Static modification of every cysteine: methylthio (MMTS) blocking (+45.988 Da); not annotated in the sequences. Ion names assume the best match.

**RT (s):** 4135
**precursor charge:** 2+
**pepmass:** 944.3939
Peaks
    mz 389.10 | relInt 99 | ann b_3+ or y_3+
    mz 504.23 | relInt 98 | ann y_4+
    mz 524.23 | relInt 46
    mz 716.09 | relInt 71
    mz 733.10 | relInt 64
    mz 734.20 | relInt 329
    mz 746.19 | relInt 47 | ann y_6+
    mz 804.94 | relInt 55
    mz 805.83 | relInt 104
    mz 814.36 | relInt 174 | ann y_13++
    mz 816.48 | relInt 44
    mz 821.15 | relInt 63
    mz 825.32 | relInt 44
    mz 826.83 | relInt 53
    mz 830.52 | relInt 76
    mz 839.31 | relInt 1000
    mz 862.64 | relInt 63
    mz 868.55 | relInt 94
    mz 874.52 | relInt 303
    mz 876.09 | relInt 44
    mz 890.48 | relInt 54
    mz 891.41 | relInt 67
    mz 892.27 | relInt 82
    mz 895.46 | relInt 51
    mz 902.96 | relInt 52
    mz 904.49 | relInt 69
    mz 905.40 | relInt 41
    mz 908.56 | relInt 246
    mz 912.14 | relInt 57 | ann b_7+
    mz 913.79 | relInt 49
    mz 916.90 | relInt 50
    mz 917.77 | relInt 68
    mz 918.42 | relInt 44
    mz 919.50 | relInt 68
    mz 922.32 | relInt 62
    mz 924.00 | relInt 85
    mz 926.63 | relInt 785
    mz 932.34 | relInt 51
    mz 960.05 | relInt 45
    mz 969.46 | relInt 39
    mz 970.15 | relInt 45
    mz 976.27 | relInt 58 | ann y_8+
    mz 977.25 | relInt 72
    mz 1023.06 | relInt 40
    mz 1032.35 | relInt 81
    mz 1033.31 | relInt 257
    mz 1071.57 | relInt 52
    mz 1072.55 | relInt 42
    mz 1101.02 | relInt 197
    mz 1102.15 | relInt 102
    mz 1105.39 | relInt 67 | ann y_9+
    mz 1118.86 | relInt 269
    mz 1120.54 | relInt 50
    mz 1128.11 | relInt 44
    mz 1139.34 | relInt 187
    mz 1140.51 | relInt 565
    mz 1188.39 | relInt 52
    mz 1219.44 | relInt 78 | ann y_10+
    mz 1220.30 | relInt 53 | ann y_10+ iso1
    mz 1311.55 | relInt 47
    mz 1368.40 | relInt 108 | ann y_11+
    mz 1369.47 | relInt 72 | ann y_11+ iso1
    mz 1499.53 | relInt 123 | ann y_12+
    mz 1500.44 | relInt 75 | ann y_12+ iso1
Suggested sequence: FLQMCNEDDEIDLEK
Match probability: 90%
Mods: only the fixed ones
Mass error: -0.2 ppm
Bond coverage: 8 of 14
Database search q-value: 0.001
Protein match: 2-oxoglutarate dehydrogenase, mitochondrial (ogdh-1, O61199)
Neutral mass: 1886.773 Da
Order not fixed by the main ion series: F1-L2, E10-I11, D12-K15

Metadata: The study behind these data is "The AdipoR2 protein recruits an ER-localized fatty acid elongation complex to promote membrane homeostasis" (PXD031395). Species in the dataset: Caenorhabditis elegans and Homo sapiens. Sample conditions: material: whole worms; genotype: HA::PAQR-2 (endogenous tag); extract: anti-HA immunoprecipitate; method: Orbitrap Fusion, CID ion trap. The sample was digested using trypsin. The fragments were produced by CID. Fragment m/z values are accurate only to about 0.5.